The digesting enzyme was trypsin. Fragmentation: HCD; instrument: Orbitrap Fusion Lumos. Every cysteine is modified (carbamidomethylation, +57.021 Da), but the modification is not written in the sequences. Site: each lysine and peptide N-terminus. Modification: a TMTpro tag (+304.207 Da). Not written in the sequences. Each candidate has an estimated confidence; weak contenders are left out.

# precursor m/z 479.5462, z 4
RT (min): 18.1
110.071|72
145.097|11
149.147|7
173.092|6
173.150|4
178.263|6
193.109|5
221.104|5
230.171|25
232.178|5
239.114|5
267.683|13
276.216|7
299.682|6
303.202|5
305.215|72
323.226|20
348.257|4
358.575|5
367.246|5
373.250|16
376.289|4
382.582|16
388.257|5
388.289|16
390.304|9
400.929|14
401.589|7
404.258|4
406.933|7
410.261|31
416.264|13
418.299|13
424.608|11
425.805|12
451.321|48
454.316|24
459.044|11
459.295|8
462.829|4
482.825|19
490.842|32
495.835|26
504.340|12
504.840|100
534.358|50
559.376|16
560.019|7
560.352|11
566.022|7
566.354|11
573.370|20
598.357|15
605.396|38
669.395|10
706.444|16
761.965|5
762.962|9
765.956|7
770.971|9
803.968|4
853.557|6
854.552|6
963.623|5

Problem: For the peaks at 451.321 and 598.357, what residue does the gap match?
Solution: Difference 147.036, in line with methionine (M) with oxidation (residue mass 147.035).

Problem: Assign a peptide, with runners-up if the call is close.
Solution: IKGTHTAM[Oxidation]K, almost certain

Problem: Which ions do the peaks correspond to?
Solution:
110.071: Imm-H
267.683: y2-CH4SO++
299.682: y2++
305.215: whole tag
382.582: b5+++
390.304: a1
416.264: b6+++
418.299: b1
425.805: b2++
451.321: y1
454.316: b3++
495.835: b4-H2O++
504.840: b4++
534.358: y2-CH4SO
573.370: b5++
598.357: y2
605.396: y3-CH4SO
669.395: y3
706.444: y4-CH4SO